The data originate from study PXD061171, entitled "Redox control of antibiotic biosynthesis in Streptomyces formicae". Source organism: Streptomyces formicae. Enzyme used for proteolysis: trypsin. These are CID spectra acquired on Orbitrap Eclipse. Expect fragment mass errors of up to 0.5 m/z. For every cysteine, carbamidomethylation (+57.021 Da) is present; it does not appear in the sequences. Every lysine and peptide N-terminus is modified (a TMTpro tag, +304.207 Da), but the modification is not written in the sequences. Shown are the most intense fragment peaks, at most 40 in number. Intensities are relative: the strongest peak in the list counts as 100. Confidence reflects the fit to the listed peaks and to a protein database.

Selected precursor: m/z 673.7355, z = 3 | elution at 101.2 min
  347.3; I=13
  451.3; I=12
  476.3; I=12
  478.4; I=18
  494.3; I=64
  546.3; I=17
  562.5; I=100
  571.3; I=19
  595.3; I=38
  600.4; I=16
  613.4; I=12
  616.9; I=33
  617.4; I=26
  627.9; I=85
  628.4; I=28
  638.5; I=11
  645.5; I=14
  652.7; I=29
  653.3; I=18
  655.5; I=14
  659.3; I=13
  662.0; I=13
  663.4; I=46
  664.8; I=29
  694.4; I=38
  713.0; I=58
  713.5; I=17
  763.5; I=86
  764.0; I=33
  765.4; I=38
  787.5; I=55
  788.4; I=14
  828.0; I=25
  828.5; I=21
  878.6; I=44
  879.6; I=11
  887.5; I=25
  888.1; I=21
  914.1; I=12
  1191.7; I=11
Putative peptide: AGILQPASVLAVTFTAR
Certainty: high
Modifications: only the fixed ones
Elemental formula: C86[13C]7H156N22[15N]2O25
Calculated monoisotopic mass: 2018.1849 Da
Precursor mass error: -0.1 ppm
Backbone bonds with an ion: 11 of 16
Protein match: ATP-dependent DNA helicase UvrD2 (KY5_5308, A0A291QFN6)
Location: 63-79
Measured neutral mass: 2018.185 Da
Residues whose order the peaks leave open: A1-I3, P6-A7, S8-V9, A16-R17
Assigned peaks: 347.3 = y3; 494.3 = y4; 595.3 = y5; 694.4 = y6; 765.4 = y7; 878.6 = y8; 616.9 = y12 2+; 546.3 = b3; 659.3 = b4; 787.5 = b5; 478.4 = b7 2+; 571.3 = b9 2+; 627.9 = b10 2+; 663.4 = b11 2+; 713.0 = b12 2+; 763.5 = b13 2+; 887.5 = b15 2+; 476.3 = y4-H2O; 562.5 = b9-H2O 2+; 828.0 = b14-H2O 2+; 914.1 = b16-H2O 2+; 788.4 = b5 M+1; 879.6 = y8 M+1